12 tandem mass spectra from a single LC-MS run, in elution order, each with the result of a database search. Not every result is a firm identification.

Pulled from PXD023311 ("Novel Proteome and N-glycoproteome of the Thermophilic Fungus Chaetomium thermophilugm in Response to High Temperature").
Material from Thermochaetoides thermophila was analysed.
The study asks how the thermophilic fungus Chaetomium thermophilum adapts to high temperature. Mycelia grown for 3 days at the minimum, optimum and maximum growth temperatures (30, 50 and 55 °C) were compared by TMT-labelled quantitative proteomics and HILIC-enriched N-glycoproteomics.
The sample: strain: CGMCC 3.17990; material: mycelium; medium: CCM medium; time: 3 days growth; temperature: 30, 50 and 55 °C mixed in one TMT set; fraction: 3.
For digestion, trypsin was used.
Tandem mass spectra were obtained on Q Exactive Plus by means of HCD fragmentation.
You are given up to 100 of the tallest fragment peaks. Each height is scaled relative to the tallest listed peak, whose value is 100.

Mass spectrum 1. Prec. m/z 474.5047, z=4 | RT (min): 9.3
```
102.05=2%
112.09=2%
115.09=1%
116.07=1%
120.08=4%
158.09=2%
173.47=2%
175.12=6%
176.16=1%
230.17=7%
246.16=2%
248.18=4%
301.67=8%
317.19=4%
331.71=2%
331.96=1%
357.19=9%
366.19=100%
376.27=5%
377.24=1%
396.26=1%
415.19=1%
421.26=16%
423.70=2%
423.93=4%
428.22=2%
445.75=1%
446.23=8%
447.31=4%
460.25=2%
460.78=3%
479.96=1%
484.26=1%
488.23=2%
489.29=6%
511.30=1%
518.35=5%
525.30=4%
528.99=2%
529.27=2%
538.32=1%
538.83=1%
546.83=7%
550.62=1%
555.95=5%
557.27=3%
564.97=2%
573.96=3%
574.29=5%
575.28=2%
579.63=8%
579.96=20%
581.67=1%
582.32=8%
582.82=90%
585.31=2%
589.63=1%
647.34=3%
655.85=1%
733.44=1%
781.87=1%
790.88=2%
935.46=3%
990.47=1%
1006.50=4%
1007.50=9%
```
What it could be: {"(+229.16)-FK(+229.16)E(+57.02)EDEREAAR": "70%"}
Peak identities: 175.12 (y1), 246.16 (y2), 317.19 (y3), 446.23 (y4), 301.67 (y5++), 366.19 (y6++), 423.70 (y7++), 488.23 (y8++), 377.24 (b1), 460.78 (b3++), 525.30 (b4++), 582.82 (b5++), 647.34 (b6++), 550.62 (b9+++), 574.29 (b10+++), 158.09 (y1-NH3), 428.22 (y4-H2O), 585.31 (y5-NH3), 357.19 (y6-H2O++), 415.19 (y7-NH3++), 102.05 (imm E), 112.09 (imm R-NH3), 120.08 (imm F), 230.17 (cleaved tag)

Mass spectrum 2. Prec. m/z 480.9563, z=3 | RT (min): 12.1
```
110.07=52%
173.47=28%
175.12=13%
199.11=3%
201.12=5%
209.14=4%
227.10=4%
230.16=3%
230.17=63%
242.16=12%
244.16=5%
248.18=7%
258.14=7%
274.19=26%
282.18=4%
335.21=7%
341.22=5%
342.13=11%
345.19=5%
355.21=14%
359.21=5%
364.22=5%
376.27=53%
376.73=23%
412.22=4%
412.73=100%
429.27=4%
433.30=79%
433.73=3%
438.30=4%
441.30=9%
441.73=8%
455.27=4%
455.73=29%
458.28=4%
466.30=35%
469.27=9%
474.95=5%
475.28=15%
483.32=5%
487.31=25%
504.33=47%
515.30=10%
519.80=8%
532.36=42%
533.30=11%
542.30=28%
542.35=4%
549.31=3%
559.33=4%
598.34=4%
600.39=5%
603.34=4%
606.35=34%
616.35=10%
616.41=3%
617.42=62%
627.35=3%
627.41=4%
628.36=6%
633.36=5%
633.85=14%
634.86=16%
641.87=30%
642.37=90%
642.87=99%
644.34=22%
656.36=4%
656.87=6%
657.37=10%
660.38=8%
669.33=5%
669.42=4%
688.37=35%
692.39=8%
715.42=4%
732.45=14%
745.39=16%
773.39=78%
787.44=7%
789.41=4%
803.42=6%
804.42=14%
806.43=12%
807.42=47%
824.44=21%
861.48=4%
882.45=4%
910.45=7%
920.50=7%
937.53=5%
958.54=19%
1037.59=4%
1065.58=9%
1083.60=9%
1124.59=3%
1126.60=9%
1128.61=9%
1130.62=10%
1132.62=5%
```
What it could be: {"(+229.16)-PRPEDLQK(+229.16)": "99%"}
Mass error: -2.2 ppm | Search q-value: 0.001 | Protein: Prohibitin-like protein (CTHT_0006590, G0RYG3) | Protein's organism: Chaetomium thermophilum | Order taken from the database: P1-R2
Peak identities: 376.27 (y1), 504.33 (y2), 617.42 (y3), 732.45 (y4), 861.48 (y5), 958.54 (y6), 483.32 (b2), 242.16 (b2++), 355.21 (b4++), 824.44 (b5), 412.73 (b5++), 937.53 (b6), 469.27 (b6++), 1065.58 (b7), 533.30 (b7++), 487.31 (y2-NH3), 244.16 (y2-NH3++), 600.39 (y3-NH3), 715.42 (y4-NH3), 549.31 (y7-NH3++), 466.30 (b2-NH3), 282.18 (b3-NH3++), 692.39 (b4-NH3), 806.43 (b5-H2O), 807.42 (b5-NH3), 920.50 (b6-NH3), 1037.59 (a7), 474.95 (p-H2O+++), 475.28 (p-NH3+++), 342.13 (internal PED), 230.17 (cleaved tag)

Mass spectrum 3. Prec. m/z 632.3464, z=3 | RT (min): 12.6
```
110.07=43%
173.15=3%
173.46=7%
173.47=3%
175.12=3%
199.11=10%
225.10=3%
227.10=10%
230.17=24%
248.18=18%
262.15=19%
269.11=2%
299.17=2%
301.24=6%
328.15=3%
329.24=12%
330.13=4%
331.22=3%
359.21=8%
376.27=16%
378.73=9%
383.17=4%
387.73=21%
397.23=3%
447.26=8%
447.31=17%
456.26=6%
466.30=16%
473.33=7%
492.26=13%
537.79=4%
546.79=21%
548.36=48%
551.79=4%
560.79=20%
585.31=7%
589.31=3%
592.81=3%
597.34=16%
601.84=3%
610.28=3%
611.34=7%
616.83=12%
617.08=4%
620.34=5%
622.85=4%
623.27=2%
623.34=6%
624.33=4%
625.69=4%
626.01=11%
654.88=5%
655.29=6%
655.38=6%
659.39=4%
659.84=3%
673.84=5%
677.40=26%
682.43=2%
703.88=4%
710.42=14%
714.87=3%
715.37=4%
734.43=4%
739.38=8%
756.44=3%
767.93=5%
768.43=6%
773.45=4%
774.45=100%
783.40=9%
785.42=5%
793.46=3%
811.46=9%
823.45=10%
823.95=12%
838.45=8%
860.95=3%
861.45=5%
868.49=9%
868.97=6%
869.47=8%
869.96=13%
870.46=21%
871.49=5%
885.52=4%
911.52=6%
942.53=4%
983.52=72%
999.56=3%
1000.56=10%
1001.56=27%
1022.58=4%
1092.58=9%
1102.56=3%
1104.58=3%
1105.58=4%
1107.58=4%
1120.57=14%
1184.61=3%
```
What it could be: {"(+229.16)-VHMLTGDHPETAK(+229.16) selected as M+1": "99%"}
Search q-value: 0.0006 | Protein: P-type Na(+) transporter (CTHT_0030720, G0S451) | Protein's organism: Chaetomium thermophilum | Order taken from the database: none
Peak identities: 376.27 (y1), 447.31 (y2), 548.36 (y3), 677.40 (y4), 774.45 (y5), 387.73 (y5++), 911.52 (y6), 456.26 (y6++), 1184.61 (y9), 592.81 (y9++), 714.87 (y11++), 783.40 (y12++), 329.24 (b1), 466.30 (b2), 597.34 (b3), 299.17 (b3++), 710.42 (b4), 811.46 (b5), 868.49 (b6), 983.52 (b7), 492.26 (b7++), 1120.57 (b8), 560.79 (b8++), 673.84 (b10++), 659.39 (y4-H2O), 756.44 (y5-H2O), 378.73 (y5-H2O++), 447.26 (y6-H2O++), 793.46 (b5-H2O), 397.23 (b5-H2O++), 1102.56 (b8-H2O), 551.79 (b8-H2O++), 301.24 (a1), 682.43 (a4), 1092.58 (a8), 626.01 (p-H2O+++), 199.11 (internal PE-CO), 227.10 (internal PE), 269.11 (internal HM), 328.15 (internal PET), 110.07 (imm H), 230.17 (cleaved tag), 715.37 (y11++ isotope)

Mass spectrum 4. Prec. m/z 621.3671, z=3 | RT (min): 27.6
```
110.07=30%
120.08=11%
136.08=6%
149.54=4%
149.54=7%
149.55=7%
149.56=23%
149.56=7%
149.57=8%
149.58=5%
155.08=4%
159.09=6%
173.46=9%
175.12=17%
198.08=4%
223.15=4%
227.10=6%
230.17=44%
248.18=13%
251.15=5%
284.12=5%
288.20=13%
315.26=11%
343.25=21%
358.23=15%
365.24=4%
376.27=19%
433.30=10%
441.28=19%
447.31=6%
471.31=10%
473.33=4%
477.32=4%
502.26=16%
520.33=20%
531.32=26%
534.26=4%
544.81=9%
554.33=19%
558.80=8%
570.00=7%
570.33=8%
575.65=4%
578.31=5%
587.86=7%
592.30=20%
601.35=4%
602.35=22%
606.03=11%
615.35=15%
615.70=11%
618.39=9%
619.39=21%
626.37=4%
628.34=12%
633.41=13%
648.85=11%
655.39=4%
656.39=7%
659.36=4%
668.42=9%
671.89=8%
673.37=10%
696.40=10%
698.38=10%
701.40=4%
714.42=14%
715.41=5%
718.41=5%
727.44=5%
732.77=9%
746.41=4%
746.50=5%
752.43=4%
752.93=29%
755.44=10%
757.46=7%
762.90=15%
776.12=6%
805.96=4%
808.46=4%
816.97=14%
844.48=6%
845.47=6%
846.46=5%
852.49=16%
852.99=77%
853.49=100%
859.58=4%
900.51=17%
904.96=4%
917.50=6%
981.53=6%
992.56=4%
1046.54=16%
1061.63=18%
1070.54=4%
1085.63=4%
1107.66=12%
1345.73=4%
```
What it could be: {"(+229.16)-QLFHPELLISGK(+229.16) and a sodium ion in place of a proton (+21.982 Da), position not fixed by the fragments": "90%"}
Protein: Tubulin alpha chain (CTHT_0073290, G0SHT4) | Protein's organism: Chaetomium thermophilum
Peak identities: 376.27 (y1), 433.30 (y2), 520.33 (y3), 633.41 (y4), 746.50 (y5), 859.58 (y6), 1107.66 (y8), 554.33 (y8++), 696.40 (y10++), 752.93 (y11++), 358.23 (b1), 471.31 (b2), 755.44 (b4), 852.49 (b5), 502.26 (b6++), 558.80 (b7++), 615.35 (b8++), 671.89 (b9++), 715.41 (b10++), 365.24 (y5-NH3++), 601.35 (b3-NH3), 727.44 (a4), 615.70 (p-NH3+++), 110.07 (imm H), 120.08 (imm F), 230.17 (cleaved tag)

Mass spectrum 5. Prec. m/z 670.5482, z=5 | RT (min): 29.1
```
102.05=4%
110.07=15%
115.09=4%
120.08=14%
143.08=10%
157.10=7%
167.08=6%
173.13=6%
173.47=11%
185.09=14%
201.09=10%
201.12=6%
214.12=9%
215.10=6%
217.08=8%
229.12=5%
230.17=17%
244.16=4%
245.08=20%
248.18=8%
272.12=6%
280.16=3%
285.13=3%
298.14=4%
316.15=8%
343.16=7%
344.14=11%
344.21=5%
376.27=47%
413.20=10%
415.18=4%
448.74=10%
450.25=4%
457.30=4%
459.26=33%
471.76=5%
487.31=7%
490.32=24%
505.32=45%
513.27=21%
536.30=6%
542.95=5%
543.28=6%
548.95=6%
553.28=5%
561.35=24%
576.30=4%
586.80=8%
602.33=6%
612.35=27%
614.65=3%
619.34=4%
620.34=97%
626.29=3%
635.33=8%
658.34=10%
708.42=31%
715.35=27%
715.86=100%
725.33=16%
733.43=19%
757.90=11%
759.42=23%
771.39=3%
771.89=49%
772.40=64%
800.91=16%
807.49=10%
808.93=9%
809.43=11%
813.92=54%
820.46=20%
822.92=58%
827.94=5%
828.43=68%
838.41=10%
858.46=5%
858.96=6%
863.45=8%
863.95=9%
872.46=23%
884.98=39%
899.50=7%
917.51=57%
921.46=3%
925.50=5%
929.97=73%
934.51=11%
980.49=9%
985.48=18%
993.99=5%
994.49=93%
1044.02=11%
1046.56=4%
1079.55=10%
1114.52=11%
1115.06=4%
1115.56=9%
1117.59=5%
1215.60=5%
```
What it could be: {"(+229.16)-NIEEARPFEDLTVDEVAAAEPSIDEK(+229.16) selected as M+3": "99%"}
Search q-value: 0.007 | Protein: ATP synthase subunit d, mitochondrial (CTHT_0014470, G0S1Q8) | Protein's organism: Chaetomium thermophilum | Order taken from the database: E3-R6, P7-E9
Peak identities: 376.27 (y1), 505.32 (y2), 620.34 (y3), 733.43 (y4), 820.46 (y5), 917.51 (y6), 459.26 (y6++), 1046.56 (y7), 1117.59 (y8), 344.21 (b1), 457.30 (b2), 471.76 (b6++), 658.34 (b9++), 715.86 (b10++), 772.40 (b11++), 822.92 (b12++), 872.46 (b13++), 929.97 (b14++), 994.49 (b15++), 1044.02 (b16++), 1079.55 (b17++), 1115.06 (b18++), 487.31 (y2-H2O), 244.16 (y2-H2O++), 602.33 (y3-H2O), 899.50 (y6-H2O), 450.25 (y6-H2O++), 925.50 (b6-NH3), 813.92 (b12-H2O++), 863.45 (b13-H2O++), 921.46 (b14-NH3++), 985.48 (b15-H2O++), 115.09 (internal AA-CO), 143.08 (internal AA), 157.10 (internal PS-CO), 167.08 (internal PS-H2O), 173.13 (internal TV-CO), 185.09 (internal PS), 201.09 (internal EA), 201.12 (internal TV), 214.12 (internal AAA), 215.10 (internal VD), 217.08 (internal ED-CO), 229.12 (internal DL), 245.08 (internal ED), 272.12 (internal AAE), 298.14 (internal AEP), 316.15 (internal TVD), 343.16 (internal AAAE), 344.14 (internal VDE), 413.20 (internal PSID), 415.18 (internal DEVA), 102.05 (imm E), 120.08 (imm F), 230.17 (cleaved tag), 863.95 (b13-H2O++ isotope), 1115.56 (b18++ isotope)

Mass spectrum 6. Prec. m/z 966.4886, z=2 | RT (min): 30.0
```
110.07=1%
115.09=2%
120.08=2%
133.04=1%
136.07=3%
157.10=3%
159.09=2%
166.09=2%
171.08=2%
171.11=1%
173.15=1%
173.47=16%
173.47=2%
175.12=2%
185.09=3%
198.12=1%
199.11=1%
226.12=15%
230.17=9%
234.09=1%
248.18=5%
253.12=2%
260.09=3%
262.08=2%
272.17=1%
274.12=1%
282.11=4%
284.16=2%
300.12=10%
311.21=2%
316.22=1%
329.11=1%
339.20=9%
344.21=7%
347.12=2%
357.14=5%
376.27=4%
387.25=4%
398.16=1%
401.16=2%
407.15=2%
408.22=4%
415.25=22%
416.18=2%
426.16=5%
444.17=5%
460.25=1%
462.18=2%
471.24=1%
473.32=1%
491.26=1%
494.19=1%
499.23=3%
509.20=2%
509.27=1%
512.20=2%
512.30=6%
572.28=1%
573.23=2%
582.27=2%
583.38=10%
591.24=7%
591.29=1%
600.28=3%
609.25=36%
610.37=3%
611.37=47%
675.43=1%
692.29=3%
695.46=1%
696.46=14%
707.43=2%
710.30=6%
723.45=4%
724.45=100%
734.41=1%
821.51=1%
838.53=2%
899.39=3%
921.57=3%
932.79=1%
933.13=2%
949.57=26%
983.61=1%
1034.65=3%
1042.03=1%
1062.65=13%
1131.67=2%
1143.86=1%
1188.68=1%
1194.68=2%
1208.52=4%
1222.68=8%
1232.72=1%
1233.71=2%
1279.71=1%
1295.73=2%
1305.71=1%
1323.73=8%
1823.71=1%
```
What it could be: {"(+229.16)-NAPVLPQIC(+57.02)TPSDGSF": "99%"}
Mass error: -1.8 ppm | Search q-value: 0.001 | Protein: Glucoamylase (CTHT_0020730, G0S3E5) | Protein's organism: Chaetomium thermophilum | Order taken from the database: S12-G14
Peak identities: 166.09 (y1), 253.12 (y2), 512.20 (y5), 609.25 (y6), 710.30 (y7), 1208.52 (y11), 344.21 (b1), 415.25 (b2), 512.30 (b3), 611.37 (b4), 724.45 (b5), 821.51 (b6), 949.57 (b7), 1062.65 (b8), 1222.68 (b9), 1323.73 (b10), 407.15 (y4-H2O), 494.19 (y5-H2O), 591.24 (y6-H2O), 692.29 (y7-H2O), 707.43 (b5-NH3), 1305.71 (b10-H2O), 316.22 (a1), 387.25 (a2), 583.38 (a4), 696.46 (a5), 921.57 (a7), 1034.65 (a8), 1194.68 (a9), 1295.73 (a10), 157.10 (internal PS-CO), 171.11 (internal TP-CO), 185.09 (internal PS), 198.12 (internal PQ-CO), 199.11 (internal TP), 226.12 (internal PQ), 234.09 (internal C(+57.02)T-CO), 260.09 (internal SDG), 262.08 (internal C(+57.02)T), 274.12 (internal IC(+57.02)), 282.11 (internal PSD-H2O), 300.12 (internal PSD), 339.20 (internal LPQ), 347.12 (internal SDGS), 357.14 (internal PSDG), 401.16 (internal TPSD), 444.17 (internal PSDGS), 499.23 (internal PQIC(+57.02)), 600.28 (internal PQIC(+57.02)T), 120.08 (imm F), 133.04 (imm C(cam)), 230.17 (cleaved tag)

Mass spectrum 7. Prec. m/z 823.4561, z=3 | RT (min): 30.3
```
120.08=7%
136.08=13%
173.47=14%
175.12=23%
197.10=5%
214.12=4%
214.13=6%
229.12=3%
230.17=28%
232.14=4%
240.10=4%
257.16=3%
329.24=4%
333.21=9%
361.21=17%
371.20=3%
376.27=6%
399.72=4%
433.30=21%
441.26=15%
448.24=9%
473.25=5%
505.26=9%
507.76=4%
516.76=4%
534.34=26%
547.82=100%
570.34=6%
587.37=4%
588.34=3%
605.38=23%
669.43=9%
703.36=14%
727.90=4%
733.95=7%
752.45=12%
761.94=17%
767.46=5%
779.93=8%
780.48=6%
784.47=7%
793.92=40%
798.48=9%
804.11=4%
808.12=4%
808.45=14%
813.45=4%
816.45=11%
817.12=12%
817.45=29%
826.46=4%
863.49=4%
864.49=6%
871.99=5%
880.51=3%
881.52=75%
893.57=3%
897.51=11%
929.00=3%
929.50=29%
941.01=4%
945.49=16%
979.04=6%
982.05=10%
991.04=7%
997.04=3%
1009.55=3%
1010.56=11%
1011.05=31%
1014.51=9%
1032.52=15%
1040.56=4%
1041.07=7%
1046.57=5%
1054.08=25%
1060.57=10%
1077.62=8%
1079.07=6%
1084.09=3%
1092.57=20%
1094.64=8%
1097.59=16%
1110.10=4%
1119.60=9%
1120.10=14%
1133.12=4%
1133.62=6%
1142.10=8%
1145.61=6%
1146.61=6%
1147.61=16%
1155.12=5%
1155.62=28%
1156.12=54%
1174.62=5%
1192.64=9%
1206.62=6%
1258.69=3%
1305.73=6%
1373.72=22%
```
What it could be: {"(+229.16)-MSGPTLESILDGRPPVTVNVR selected as M+1": "99%"}
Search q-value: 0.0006 | Protein: Putative 40S ribosomal protein (CTHT_0018890, G0S2Y0) | Protein's organism: Chaetomium thermophilum | Order taken from the database: P4-T5, G12-R13, P15-V16
Peak identities: 175.12 (y1), 588.34 (y5), 784.47 (y7), 881.52 (y8), 441.26 (y8++), 1094.64 (y10), 547.82 (y10++), 761.94 (y14++), 826.46 (y15++), 982.05 (y18++), 1010.56 (y19++), 1054.08 (y20++), 361.21 (b1), 448.24 (b2), 505.26 (b3), 703.36 (b5), 816.45 (b6), 945.49 (b7), 1032.52 (b8), 1145.61 (b9), 1258.69 (b10), 1373.72 (b11), 793.92 (b13++), 991.04 (b17++), 1040.56 (b18++), 1097.59 (b19++), 257.16 (y2-NH3), 371.20 (y3-NH3), 864.49 (y8-NH3), 1077.62 (y10-NH3), 1192.64 (y11-NH3), 1305.73 (y12-NH3), 1014.51 (b8-H2O), 333.21 (a1), 817.12 (p-H2O+++), 817.45 (p-NH3+++), 214.12 (internal VN), 214.13 (internal GR), 229.12 (internal LD), 230.17 (cleaved tag), 1041.07 (b18++ isotope), 1146.61 (b9 isotope)

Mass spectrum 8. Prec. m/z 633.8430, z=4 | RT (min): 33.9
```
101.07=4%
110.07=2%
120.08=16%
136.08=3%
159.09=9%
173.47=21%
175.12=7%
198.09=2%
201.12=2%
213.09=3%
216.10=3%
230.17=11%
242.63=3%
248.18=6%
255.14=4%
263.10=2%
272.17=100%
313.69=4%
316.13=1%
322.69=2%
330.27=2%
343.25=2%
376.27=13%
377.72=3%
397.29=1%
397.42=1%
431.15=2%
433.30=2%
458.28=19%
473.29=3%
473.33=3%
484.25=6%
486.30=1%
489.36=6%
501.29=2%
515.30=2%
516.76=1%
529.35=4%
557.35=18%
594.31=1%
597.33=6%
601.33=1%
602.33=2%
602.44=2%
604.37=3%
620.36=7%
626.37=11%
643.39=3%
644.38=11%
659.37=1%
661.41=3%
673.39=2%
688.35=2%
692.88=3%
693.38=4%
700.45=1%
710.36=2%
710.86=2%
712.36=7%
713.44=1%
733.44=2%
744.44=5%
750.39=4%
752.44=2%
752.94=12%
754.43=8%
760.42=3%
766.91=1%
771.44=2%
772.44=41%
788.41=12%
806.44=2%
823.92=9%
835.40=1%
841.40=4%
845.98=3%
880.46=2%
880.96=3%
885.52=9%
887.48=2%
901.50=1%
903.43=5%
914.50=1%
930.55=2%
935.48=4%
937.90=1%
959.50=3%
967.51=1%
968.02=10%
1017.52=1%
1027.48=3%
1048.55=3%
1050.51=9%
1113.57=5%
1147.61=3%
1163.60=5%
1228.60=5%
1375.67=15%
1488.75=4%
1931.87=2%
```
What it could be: {"(+229.16)-IDVSQIFDK(+229.16)WEDIPDPR selected as M+1": "99%"}
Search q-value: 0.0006 | Protein: rRNA biogenesis protein RRP5 (CTHT_0026810, G0S6T5) | Protein's organism: Chaetomium thermophilum | Order taken from the database: P14-D15
Peak identities: 175.12 (y1), 272.17 (y2), 484.25 (y4), 242.63 (y4++), 597.33 (y5), 712.36 (y6), 841.40 (y7), 1027.48 (y8), 692.88 (y9++), 750.39 (y10++), 823.92 (y11++), 880.46 (y12++), 343.25 (b1), 458.28 (b2), 557.35 (b3), 644.38 (b4), 772.44 (b5), 885.52 (b6), 1147.61 (b8), 752.94 (b9++), 845.98 (b10++), 968.02 (b12++), 255.14 (y2-NH3), 935.48 (y13-H2O++), 626.37 (b4-H2O), 754.43 (b5-H2O), 901.50 (b11-H2O++), 959.50 (b12-NH3++), 529.35 (a3), 744.44 (a5), 198.09 (internal SQ-H2O), 213.09 (internal PD), 216.10 (internal SQ), 263.10 (internal FD), 316.13 (internal WE), 431.15 (internal WED), 473.29 (internal DK(+229.16)), 620.36 (internal FDK(+229.16)), 659.37 (internal DK(+229.16)W), 673.39 (internal K(+229.16)WE), 733.44 (internal IFDK(+229.16)), 788.41 (internal DK(+229.16)WE), 806.44 (internal FDK(+229.16)W), 101.07 (imm Q), 120.08 (imm F), 159.09 (imm W), 230.17 (cleaved tag), 693.38 (y9++ isotope), 880.96 (y12++ isotope)

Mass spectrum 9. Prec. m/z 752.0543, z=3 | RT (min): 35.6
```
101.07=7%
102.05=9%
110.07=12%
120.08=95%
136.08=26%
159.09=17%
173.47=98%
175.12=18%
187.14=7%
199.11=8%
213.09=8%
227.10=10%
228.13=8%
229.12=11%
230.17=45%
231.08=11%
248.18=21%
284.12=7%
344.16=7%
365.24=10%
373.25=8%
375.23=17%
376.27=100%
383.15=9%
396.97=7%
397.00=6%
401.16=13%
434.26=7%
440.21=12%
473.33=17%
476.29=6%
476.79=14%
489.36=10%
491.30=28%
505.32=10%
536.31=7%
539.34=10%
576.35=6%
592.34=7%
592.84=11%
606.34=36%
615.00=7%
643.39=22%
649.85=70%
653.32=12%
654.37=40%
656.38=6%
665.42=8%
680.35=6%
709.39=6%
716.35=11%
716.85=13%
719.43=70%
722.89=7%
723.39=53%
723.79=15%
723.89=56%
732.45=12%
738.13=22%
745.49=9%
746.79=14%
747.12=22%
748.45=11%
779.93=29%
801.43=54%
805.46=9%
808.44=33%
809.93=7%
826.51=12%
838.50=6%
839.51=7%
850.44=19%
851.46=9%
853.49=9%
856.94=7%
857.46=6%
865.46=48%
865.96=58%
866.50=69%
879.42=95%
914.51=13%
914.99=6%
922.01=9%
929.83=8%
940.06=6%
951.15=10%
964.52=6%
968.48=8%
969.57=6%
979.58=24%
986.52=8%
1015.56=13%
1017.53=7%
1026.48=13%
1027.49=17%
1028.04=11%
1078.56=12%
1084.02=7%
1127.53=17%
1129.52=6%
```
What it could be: {"(+229.16)-TFGALFLM(+15.99)TFPEYDLSR selected as M+1": "99%"}
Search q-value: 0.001 | Protein: Casein kinase II subunit beta (CTHT_0044420, G0S938) | Protein's organism: Chaetomium thermophilum | Order taken from the database: T1-A4, P11-E12, Y13-D14, L15-S16
Peak identities: 175.12 (y1), 375.23 (y3), 653.32 (y5), 879.42 (y7), 440.21 (y7++), 1026.48 (y8), 1127.53 (y9), 606.34 (b4), 719.43 (b5), 866.50 (b6), 979.58 (b7), 838.50 (a6), 102.05 (imm E), 120.08 (imm F), 136.08 (imm Y), 230.17 (cleaved tag), 1027.49 (y8 isotope)

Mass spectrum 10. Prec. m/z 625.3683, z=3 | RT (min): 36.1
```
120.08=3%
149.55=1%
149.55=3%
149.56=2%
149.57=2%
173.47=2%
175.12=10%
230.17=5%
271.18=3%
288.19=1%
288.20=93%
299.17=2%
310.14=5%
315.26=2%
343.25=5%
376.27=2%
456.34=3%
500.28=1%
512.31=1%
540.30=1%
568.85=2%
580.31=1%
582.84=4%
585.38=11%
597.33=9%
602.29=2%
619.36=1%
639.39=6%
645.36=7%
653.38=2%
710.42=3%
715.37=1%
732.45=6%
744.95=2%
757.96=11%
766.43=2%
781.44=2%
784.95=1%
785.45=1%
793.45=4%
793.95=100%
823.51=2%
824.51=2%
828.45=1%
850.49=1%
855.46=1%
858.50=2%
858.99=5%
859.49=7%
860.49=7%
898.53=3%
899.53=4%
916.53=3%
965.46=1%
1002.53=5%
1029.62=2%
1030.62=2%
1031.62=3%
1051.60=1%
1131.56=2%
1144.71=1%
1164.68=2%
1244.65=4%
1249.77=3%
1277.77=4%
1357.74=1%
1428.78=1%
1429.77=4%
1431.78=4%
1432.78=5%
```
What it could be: unidentified

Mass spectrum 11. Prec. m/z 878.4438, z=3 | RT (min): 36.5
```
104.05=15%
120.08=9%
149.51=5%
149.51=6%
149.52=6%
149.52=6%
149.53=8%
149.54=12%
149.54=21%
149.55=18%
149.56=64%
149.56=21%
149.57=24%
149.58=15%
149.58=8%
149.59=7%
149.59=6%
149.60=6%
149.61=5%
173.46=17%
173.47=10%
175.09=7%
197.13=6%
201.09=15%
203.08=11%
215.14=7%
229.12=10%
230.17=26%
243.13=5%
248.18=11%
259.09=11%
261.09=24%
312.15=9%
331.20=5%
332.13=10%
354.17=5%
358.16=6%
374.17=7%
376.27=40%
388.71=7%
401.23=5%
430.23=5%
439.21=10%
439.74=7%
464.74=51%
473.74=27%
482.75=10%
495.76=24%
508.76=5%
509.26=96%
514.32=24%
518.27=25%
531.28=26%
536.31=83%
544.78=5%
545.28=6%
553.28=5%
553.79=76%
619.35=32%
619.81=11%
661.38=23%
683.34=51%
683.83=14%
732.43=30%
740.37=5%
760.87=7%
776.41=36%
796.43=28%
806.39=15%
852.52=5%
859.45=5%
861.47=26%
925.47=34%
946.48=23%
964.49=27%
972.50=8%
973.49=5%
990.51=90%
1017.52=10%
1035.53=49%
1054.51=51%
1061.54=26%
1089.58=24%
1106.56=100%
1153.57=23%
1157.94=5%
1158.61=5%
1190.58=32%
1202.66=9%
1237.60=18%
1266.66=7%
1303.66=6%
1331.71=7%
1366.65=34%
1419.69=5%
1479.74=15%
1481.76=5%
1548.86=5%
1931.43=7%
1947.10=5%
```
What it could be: {"(+229.16)-GNLFDTSAAMELVEELM(+15.99)C(+57.02)K(+229.16) selected as M+1": "99%"}
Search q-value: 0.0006 | Protein: RNB domain-containing protein (CTHT_0027950, G0S7F4) | Protein's organism: Chaetomium thermophilum | Order taken from the database: G1-N2, T6-S7
Peak identities: 376.27 (y1), 536.31 (y2), 683.34 (y3), 796.43 (y4), 925.47 (y5), 1054.51 (y6), 1153.57 (y7), 1266.66 (y8), 401.23 (b2), 514.32 (b3), 661.38 (b4), 776.41 (b5), 964.49 (b7), 1035.53 (b8), 1106.56 (b9), 1237.60 (b10), 1366.65 (b11), 1479.74 (b12), 732.43 (y4-CH4SO), 861.47 (y5-CH4SO), 990.51 (y6-CH4SO), 1089.58 (y7-CH4SO), 1202.66 (y8-CH4SO), 1331.71 (y9-CH4SO), 859.45 (b6-H2O), 946.48 (b7-H2O), 1017.52 (b8-H2O), 332.13 (internal AME), 358.16 (internal VEE), 374.17 (internal MEL), 104.05 (imm M), 120.08 (imm F), 230.17 (cleaved tag)

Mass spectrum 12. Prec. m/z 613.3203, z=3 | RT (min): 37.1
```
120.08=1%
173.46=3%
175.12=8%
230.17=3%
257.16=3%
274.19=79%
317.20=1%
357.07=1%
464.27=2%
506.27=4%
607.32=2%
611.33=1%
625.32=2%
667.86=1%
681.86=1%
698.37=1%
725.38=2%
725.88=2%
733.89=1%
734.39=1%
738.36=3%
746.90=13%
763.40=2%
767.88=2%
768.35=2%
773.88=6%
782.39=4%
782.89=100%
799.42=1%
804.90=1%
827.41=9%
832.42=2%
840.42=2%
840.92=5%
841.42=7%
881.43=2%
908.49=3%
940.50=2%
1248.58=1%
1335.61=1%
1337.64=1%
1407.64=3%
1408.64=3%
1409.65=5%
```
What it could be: no reliable match